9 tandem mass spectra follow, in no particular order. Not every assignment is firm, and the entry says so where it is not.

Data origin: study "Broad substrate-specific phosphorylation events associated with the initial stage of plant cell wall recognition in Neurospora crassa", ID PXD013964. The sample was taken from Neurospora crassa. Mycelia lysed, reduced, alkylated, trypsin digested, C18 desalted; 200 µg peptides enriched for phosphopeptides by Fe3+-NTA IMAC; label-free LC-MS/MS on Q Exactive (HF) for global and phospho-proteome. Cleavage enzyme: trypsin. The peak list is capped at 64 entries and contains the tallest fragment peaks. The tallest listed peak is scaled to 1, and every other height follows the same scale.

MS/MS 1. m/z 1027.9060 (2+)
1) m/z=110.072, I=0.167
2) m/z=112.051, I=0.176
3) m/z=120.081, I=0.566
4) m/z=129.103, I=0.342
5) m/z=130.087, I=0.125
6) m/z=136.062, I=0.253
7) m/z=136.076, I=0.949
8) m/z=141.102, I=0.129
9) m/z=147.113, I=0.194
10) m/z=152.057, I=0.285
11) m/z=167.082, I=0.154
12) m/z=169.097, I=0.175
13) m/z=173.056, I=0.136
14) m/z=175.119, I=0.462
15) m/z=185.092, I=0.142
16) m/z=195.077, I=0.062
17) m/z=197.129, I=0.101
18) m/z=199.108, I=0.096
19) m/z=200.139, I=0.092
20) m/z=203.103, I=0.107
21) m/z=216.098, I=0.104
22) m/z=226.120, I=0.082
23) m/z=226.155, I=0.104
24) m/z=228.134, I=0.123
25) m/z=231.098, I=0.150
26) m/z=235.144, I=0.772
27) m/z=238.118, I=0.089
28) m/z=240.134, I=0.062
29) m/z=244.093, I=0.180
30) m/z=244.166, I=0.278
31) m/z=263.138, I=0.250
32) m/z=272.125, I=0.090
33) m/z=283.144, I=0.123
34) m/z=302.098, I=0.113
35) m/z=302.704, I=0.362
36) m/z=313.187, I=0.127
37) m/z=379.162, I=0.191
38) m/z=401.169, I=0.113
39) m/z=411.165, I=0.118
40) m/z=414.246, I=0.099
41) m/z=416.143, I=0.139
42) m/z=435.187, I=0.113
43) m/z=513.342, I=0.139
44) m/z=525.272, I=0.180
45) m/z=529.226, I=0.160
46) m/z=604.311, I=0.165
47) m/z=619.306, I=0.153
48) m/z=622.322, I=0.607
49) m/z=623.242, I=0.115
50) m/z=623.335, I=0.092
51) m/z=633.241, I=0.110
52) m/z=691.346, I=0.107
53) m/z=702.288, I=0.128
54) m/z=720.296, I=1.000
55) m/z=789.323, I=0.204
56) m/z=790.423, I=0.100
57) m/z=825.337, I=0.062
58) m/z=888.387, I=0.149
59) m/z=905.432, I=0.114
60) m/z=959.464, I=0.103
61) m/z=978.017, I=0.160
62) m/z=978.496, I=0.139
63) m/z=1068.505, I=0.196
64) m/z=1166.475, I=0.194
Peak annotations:
147.113 → y1
244.166 → y2
411.165 → y3
623.242 → y5
720.296 → y6
263.138 → b2
435.187 → b4
129.103 → y1-H2O
130.087 → y1-NH3
226.155 → y2-H2O
313.187 → y3-H3PO4
525.272 → y5-H3PO4
622.322 → y6-H3PO4
702.288 → y6-H2O
789.323 → y7-H3PO4
888.387 → y8-H3PO4
1166.475 → y10-H3PO4
235.144 → a2
173.056 → internal GD
200.139 → internal NI-CO
216.098 → internal EN-CO
228.134 → internal NI
244.093 → internal EN
272.125 → internal VGD
302.098 → internal GDE
401.169 → internal VGDE
416.143 → internal GDEN
136.076 → immonium Y
Potential peptides:
1) YVGDENIYDVS[Phospho]PPDS[Phospho]PK - confident
Mods: phosphorylation on S11 and phosphorylation on S15; Theoretical neutral mass: 2053.7959 Da; Precursor mass error: +0.8 ppm; Protein: F-box domain-containing protein (NCU07425, V5IPT5); Residues: 841-857

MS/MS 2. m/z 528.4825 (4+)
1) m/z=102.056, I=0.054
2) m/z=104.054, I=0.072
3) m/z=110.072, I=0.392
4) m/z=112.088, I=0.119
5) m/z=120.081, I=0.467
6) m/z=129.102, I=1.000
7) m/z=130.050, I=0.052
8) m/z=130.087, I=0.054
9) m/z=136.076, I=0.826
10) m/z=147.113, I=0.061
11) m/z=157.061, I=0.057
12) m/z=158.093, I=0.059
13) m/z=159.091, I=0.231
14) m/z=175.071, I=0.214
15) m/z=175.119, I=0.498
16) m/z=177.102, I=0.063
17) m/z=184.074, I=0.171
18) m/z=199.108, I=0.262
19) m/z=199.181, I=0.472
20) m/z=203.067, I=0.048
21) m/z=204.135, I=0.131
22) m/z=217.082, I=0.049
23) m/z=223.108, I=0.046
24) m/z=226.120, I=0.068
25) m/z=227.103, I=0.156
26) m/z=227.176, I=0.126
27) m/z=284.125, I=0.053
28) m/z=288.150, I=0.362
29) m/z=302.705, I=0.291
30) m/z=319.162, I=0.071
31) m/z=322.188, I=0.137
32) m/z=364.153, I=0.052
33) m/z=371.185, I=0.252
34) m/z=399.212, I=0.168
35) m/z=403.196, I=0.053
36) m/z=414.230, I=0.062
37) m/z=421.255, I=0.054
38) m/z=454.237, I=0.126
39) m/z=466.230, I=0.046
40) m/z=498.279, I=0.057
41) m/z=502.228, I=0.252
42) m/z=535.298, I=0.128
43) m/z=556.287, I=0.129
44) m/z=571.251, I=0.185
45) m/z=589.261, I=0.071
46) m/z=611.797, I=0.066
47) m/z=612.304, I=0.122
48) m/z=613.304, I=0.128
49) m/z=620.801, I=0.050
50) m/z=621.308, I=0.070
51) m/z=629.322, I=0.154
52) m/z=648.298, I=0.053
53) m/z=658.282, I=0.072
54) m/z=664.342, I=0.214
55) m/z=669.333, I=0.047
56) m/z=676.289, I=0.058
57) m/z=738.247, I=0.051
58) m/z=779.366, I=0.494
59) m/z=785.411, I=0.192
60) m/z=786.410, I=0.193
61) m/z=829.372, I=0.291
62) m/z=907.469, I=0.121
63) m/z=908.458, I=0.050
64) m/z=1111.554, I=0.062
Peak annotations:
175.119 → y1
322.188 → y2
421.255 → y3
535.298 → y4
664.342 → y5
779.366 → y6
907.469 → y7
454.237 → y7^2
1111.554 → y9
556.287 → y9^2
371.185 → y9^3
620.801 → y10^2
669.333 → y11^2
288.150 → b2
158.093 → y1-NH3
611.797 → y10-H2O^2
502.228 → b4-H3PO4
589.261 → b5-H3PO4
676.289 → b6-H3PO4
284.125 → internal PEG
102.056 → immonium E
104.054 → immonium M
112.088 → immonium R-NH3
120.081 → immonium F
621.308 → y10^2+i
Potential peptides:
1) RMT[Phospho]MSSPEGFKDENVFR - likely
2) RMTMSS[Phospho]PEGFKDENVFR - unlikely
3) RMTMS[Phospho]SPEGFKDENVFR - unlikely
Protein: glucokinase (NCU00575, Q7SF75); Residues: 374-390

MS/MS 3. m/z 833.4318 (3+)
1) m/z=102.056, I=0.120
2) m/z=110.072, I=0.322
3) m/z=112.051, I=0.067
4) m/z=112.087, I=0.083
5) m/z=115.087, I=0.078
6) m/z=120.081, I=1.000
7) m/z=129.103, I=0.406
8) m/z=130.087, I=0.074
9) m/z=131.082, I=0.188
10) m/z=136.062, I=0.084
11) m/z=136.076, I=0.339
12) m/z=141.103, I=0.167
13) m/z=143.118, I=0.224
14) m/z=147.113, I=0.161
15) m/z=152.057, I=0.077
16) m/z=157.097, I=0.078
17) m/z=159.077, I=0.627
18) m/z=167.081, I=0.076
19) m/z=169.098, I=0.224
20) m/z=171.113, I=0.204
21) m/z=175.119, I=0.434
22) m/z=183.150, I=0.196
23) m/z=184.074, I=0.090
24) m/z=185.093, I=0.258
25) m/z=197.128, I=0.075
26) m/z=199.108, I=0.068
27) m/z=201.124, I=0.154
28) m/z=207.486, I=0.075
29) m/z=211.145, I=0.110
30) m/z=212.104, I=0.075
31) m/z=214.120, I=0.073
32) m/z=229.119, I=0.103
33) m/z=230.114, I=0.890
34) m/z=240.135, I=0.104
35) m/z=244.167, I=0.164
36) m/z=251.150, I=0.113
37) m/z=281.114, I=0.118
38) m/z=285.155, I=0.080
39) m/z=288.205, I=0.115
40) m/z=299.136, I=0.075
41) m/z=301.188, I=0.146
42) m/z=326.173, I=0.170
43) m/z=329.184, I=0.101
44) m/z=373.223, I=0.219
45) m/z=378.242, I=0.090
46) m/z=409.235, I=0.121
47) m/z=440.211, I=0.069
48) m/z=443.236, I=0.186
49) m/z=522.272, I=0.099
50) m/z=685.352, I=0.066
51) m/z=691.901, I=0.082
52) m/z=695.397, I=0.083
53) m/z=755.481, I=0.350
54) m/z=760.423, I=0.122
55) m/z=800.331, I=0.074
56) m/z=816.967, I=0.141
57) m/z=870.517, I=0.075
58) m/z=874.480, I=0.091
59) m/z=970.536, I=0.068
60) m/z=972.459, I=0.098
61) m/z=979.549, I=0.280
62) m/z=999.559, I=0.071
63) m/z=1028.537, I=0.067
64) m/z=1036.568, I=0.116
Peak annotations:
175.119 → y1
373.223 → y3
1028.537 → y18^2
159.077 → b2
230.114 → b3
329.184 → b4
695.397 → y6-H3PO4
691.901 → y13-H3PO4^2
760.423 → y14-H3PO4^2
816.967 → y15-H3PO4^2
874.480 → y16-H3PO4^2
979.549 → y18-H3PO4^2
1036.568 → y19-H3PO4^2
212.104 → b3-H2O
522.272 → b6-H2O
131.082 → a2
301.188 → a4
285.155 → internal AVN
326.173 → internal PLD
110.072 → immonium H
112.087 → immonium R-NH3
Potential peptides:
1) SAAVNPLDLHTLTTTGIPRS[Phospho]PTR - probable
Mods: phosphorylation on S20; Theoretical neutral mass: 2497.2690 Da; Precursor mass error: +1.8 ppm; Protein: LPXTG-domain-containing protein (NCU01289, Q7S7F8); Residues: 398-420

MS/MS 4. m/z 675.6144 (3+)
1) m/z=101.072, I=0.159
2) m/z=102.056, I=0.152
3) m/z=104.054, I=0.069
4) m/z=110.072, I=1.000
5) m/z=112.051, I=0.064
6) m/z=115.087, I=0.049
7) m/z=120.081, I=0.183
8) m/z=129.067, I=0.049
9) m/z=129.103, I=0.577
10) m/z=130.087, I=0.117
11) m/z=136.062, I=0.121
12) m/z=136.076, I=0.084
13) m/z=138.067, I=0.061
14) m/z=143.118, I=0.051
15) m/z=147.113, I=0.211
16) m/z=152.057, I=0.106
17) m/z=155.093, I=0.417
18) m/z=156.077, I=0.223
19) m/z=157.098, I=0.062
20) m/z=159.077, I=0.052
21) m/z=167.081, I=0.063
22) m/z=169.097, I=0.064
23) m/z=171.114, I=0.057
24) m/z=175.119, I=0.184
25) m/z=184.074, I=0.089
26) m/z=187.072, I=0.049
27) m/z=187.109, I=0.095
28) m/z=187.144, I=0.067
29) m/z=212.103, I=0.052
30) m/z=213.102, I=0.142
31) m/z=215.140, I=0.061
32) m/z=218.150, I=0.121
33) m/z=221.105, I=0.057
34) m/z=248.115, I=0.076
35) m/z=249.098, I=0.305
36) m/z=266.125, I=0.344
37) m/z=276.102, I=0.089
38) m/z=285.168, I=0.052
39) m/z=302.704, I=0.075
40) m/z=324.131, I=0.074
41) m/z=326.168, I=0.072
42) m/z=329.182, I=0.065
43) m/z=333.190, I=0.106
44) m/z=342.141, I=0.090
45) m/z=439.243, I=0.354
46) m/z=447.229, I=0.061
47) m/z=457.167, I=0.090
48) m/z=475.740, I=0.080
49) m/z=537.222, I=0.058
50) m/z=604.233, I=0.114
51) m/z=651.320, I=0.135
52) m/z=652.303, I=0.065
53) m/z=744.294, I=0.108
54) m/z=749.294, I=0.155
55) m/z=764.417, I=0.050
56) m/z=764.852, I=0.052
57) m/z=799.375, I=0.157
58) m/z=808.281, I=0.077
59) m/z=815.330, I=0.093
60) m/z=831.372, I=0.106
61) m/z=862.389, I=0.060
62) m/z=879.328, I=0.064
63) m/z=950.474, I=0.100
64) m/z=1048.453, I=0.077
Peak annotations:
147.113 → y1
218.150 → y2
266.125 → b2
537.222 → b9^2
129.103 → y1-H2O
130.087 → y1-NH3
329.182 → y3-NH3
831.372 → y15-H3PO4^2
248.115 → b2-H2O
249.098 → b2-NH3
652.303 → b12-H3PO4^2
101.072 → immonium Q
102.056 → immonium E
104.054 → immonium M
110.072 → immonium H
Potential peptides:
1) HQPS[Phospho]RGSNEAEQM[Oxidation]MQAK - unlikely
2) HQPSRGS[Phospho]NEAEQM[Oxidation]MQAK - unlikely
3) HQPS[Phospho]RGSNEAEQMM[Oxidation]QAK - unlikely
Protein: Uncharacterized protein (NCU00541, V5IQL3); Residues: 130-146

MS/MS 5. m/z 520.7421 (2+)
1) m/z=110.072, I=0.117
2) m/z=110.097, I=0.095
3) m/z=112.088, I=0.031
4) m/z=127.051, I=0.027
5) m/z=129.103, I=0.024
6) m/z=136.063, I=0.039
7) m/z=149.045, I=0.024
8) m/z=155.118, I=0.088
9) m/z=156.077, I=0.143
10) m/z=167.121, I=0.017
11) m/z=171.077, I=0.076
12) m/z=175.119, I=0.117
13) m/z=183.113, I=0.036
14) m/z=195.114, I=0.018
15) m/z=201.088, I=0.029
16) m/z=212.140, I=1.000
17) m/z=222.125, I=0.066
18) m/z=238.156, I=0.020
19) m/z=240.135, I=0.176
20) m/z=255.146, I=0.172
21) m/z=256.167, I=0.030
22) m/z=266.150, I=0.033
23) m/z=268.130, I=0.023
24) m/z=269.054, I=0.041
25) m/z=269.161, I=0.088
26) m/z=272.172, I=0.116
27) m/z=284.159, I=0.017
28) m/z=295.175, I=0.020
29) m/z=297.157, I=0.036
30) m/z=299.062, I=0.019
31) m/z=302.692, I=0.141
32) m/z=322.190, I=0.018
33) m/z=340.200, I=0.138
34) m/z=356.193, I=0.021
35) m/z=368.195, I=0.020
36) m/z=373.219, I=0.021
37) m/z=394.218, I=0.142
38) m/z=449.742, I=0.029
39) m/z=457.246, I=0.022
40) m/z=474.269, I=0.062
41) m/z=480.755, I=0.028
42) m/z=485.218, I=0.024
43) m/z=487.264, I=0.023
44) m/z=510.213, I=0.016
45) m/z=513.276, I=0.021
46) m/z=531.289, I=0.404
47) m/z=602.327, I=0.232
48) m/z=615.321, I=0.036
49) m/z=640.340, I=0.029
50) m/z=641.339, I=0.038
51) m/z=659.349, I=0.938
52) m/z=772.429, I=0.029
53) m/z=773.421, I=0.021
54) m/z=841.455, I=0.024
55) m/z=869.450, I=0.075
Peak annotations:
175.119 → y1
272.172 → y2
373.219 → y3
474.269 → y4
531.289 → y5
266.150 → y5^2
602.327 → y6
659.349 → y7
772.429 → y8
269.054 → b2
255.146 → y2-NH3
356.193 → y3-NH3
457.246 → y4-NH3
513.276 → y5-H2O
641.339 → y7-H2O
841.455 → y9-H3PO4
171.077 → b2-H3PO4
284.159 → b3-H3PO4
112.088 → immonium R-NH3
Potential peptides:
1) TS[Phospho]LGAGTTPR - probable
2) T[Phospho]SLGAGTTPR - unlikely
Mods: phosphorylation on S2; Theoretical neutral mass: 1039.4699 Da; Precursor mass error: -0.3 ppm; Protein: Oxysterol binding protein (NCU04610, Q1K6B0); Residues: 173-182

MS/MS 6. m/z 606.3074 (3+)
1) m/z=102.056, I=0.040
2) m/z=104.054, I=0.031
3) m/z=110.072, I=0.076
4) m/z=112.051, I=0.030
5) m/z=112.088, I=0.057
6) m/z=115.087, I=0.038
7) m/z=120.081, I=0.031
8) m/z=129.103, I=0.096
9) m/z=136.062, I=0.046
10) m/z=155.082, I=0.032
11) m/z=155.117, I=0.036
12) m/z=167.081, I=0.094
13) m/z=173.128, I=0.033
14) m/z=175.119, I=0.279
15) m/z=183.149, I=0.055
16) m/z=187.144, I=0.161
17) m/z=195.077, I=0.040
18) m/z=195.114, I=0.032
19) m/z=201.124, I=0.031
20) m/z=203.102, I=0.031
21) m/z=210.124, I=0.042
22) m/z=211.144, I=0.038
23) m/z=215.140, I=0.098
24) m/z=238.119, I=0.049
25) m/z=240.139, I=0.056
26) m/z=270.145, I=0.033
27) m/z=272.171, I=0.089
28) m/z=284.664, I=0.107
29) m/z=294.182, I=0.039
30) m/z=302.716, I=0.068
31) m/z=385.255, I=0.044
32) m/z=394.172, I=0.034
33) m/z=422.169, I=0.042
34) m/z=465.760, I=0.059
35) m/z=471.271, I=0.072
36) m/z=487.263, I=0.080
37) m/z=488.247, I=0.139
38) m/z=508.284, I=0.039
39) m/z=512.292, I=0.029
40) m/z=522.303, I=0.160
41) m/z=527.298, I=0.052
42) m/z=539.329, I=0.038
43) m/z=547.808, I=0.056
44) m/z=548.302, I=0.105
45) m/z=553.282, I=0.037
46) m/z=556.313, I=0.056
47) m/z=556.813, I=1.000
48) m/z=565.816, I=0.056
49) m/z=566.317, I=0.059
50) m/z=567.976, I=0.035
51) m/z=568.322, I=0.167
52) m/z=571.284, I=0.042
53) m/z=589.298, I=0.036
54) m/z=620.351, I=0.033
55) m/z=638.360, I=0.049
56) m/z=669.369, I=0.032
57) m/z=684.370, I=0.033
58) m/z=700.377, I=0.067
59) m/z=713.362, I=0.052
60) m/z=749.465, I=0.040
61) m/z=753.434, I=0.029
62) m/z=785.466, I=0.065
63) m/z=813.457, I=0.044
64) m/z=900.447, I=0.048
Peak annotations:
175.119 → y1
471.271 → y4
568.322 → y5
284.664 → y5^2
669.369 → y6
512.292 → b5
700.377 → b7
813.457 → b8
785.466 → a8
112.088 → immonium R-NH3
Potential peptides:
1) RLGQGTSIAS[Phospho]PTPPAQR - probable
Mods: phosphorylation on S10; Theoretical neutral mass: 1815.8993 Da; Precursor mass error: +0.6 ppm; Protein: Uncharacterized protein (NCU08709, Q1K8W1); Residues: 99-115

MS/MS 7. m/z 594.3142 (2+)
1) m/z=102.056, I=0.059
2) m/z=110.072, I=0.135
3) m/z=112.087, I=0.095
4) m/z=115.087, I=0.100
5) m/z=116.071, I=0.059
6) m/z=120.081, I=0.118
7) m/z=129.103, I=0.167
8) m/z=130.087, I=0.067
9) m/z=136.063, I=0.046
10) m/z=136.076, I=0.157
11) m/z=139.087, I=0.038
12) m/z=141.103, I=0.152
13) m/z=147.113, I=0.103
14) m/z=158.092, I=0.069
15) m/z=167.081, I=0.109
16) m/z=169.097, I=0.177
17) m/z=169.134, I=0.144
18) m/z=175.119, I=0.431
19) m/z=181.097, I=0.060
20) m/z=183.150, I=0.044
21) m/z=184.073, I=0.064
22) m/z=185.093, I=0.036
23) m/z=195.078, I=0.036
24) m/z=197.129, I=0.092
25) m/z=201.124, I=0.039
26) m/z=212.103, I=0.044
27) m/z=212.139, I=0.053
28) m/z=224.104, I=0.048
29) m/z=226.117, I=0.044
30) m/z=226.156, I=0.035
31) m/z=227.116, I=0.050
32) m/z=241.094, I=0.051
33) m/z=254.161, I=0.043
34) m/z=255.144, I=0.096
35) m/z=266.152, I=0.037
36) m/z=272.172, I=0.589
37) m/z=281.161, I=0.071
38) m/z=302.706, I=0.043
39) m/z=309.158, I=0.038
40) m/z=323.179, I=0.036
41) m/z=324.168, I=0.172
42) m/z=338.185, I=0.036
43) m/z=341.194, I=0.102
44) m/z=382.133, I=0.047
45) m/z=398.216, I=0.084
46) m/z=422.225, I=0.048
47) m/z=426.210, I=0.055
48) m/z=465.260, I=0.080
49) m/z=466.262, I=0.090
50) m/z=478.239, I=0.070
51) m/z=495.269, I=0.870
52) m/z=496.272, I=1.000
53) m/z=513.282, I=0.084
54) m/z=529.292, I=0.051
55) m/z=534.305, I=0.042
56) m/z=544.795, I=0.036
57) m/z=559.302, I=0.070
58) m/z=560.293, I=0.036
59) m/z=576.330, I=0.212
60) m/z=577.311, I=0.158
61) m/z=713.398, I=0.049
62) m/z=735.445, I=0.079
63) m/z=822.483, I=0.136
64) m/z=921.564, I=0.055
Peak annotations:
175.119 → y1
272.172 → y2
169.097 → b2
158.092 → y1-NH3
254.161 → y2-H2O
255.144 → y2-NH3
735.445 → y7-H3PO4
822.483 → y8-H3PO4
921.564 → y9-H3PO4
141.103 → a2
112.087 → immonium R-NH3
Potential peptides:
1) APVSAS[Phospho]PLLPR - likely
2) APVS[Phospho]ASPLLPR - unlikely
Protein: Tetratricopeptide repeat protein 15 (NCU04498, V5IP18); Residues: 79-89

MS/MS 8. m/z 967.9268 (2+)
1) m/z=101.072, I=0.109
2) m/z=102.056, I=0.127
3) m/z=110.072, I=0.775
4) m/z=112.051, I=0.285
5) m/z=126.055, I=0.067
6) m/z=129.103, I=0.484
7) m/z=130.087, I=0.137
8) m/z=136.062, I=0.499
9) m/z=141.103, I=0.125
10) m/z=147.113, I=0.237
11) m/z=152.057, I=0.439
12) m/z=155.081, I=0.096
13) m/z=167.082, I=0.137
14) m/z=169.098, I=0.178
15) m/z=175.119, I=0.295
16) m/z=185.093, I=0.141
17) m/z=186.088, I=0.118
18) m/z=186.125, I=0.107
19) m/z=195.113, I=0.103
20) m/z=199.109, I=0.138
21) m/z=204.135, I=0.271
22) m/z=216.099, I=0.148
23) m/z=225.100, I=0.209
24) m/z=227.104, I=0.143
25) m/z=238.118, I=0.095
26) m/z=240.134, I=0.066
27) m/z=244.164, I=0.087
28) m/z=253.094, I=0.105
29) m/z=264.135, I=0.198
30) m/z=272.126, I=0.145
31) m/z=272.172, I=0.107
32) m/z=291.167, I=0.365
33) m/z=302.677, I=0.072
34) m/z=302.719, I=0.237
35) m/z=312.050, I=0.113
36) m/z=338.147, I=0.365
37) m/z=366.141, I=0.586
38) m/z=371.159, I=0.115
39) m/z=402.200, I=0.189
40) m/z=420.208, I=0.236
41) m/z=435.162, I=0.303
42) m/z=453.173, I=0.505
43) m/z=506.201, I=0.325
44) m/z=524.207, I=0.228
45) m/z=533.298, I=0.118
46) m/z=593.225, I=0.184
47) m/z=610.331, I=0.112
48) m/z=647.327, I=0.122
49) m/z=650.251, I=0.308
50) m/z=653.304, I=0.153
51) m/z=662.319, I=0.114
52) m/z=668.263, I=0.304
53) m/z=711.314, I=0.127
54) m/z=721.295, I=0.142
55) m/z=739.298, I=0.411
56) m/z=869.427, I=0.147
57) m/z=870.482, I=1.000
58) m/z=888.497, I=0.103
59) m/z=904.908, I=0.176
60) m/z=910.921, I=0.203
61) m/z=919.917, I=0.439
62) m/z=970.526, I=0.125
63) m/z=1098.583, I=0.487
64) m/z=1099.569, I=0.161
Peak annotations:
147.113 → y1
204.135 → y2
291.167 → y3
420.208 → y4
533.298 → y5
647.327 → y6
366.141 → b3
453.173 → b4
524.207 → b5
668.263 → b7
739.298 → b8
129.103 → y1-H2O
130.087 → y1-NH3
186.125 → y2-H2O
402.200 → y4-H2O
1098.583 → y11-H3PO4
435.162 → b4-H2O
506.201 → b5-H2O
593.225 → b6-H2O
650.251 → b7-H2O
721.295 → b8-H2O
338.147 → a3
141.103 → internal AP-CO
169.098 → internal AP
216.099 → internal TN
225.100 → internal HS
240.134 → internal APA
253.094 → internal DH
102.056 → immonium E
110.072 → immonium H
Potential peptides:
1) [Acetyl]-ADHSASGAPALS[Phospho]TNIESGK - likely
2) [Acetyl]-ADHSASGAPALST[Phospho]NIESGK - unlikely
Protein: Plasma membrane ATPase (pma-1, P07038); Residues: 2-20

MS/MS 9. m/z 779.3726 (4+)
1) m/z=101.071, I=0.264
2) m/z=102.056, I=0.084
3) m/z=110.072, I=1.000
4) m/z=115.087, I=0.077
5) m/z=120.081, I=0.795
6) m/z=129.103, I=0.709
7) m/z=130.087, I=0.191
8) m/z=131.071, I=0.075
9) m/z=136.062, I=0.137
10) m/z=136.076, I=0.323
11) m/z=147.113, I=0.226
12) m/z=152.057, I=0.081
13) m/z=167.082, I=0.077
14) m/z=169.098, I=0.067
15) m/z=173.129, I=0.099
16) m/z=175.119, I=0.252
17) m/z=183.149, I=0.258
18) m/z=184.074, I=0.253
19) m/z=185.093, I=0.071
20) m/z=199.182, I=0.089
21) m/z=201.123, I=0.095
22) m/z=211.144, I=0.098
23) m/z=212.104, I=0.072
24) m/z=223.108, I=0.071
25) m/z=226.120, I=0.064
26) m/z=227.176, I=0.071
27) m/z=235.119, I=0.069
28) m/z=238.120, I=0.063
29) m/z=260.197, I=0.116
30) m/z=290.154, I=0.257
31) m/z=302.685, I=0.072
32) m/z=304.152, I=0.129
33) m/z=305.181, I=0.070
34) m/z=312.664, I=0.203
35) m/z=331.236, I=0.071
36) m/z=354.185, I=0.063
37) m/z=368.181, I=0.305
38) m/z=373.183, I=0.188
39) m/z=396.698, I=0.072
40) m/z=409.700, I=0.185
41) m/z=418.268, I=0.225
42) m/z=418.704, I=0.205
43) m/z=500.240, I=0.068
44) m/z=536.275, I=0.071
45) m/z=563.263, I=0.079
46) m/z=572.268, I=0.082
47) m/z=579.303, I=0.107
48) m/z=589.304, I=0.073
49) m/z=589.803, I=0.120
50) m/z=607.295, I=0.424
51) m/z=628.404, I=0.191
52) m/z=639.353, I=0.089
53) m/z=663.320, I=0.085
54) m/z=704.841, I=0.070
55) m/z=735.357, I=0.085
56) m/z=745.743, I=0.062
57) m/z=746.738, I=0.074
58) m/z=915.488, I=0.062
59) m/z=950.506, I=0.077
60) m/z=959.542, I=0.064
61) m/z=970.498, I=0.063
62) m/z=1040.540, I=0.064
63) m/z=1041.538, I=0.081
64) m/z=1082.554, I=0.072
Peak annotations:
147.113 → y1
260.197 → y2
331.236 → y3
418.268 → y4
628.404 → y6
373.183 → b3
607.295 → b5
304.152 → b5^2
735.357 → b6
368.181 → b6^2
418.704 → b7^2
500.240 → b8^2
572.268 → b10^2
129.103 → y1-H2O
130.087 → y1-NH3
201.123 → y4-NH3^2
409.700 → b7-H2O^2
563.263 → b10-H2O^2
663.320 → b12-H2O^2
579.303 → a5
183.149 → internal PI-CO
211.144 → internal PI
235.119 → internal PH
101.071 → immonium Q
102.056 → immonium E
110.072 → immonium H
120.081 → immonium F
136.076 → immonium Y
Potential peptides:
1) SREPHQTYGSLSTFHGTGAFGTS[Phospho]PISALK - unlikely
2) SREPHQTYGS[Phospho]LSTFHGTGAFGTSPISALK - unlikely
3) SREPHQTYGSLS[Phospho]TFHGTGAFGTSPISALK - unlikely
4) SREPHQTYGSLSTFHGTGAFGT[Phospho]SPISALK - unlikely